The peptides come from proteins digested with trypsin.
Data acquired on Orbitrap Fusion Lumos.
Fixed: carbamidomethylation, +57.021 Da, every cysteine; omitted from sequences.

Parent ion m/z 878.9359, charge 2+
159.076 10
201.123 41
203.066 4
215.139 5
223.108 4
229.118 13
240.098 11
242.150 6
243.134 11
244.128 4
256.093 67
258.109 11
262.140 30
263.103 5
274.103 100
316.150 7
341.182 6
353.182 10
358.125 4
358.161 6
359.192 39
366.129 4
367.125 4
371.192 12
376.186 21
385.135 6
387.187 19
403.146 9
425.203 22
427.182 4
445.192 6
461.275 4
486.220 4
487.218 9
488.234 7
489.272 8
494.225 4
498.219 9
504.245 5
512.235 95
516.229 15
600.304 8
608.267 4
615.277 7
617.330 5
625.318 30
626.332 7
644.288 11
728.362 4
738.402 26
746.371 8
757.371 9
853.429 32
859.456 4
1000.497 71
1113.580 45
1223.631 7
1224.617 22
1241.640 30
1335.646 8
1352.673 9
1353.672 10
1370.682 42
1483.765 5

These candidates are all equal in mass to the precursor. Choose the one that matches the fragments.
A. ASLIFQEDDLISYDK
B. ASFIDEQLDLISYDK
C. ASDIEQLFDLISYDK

Selected: C, ASDIEQLFDLISYDK. How many b and y ions does each candidate match? 7 for A, 8 for B and 17 for C.

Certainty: 0.99
Peak annotations: 159.076 b(2) | 201.123 internal IS | 203.066 internal SD | 215.139 internal IE-CO | 229.118 internal DI | 240.098 internal EQ-H2O | 242.150 internal QL | 243.134 internal IE | 244.128 y(2)-H2O | 256.093 b(3)-H2O | 258.109 internal EQ | 262.140 y(2) | 263.103 internal FD | 274.103 b(3) | 316.150 internal SDI | 353.182 internal IEQ-H2O | 358.161 internal DIE | 359.192 a(4) | 366.129 internal SYD | 371.192 internal IEQ | 376.186 internal LFD | 387.187 b(4) | 425.203 y(3) | 445.192 internal SDIE | 486.220 internal DIEQ | 488.234 a(5) | 489.272 internal LFDL | 494.225 y(4)-H2O | 498.219 b(5)-H2O | 504.245 internal QLFD | 512.235 y(4) | 516.229 b(5) | 625.318 y(5) | 644.288 b(6) | 738.402 y(6) | 757.371 b(7) | 853.429 y(7) | 1000.497 y(8) | 1113.580 y(9) | 1223.631 y(10)-H2O | 1224.617 y(10)-NH3 | 1241.640 y(10) | 1352.673 y(11)-H2O | 1353.672 y(11)-H2O 13C | 1370.682 y(11) | 1483.765 y(12)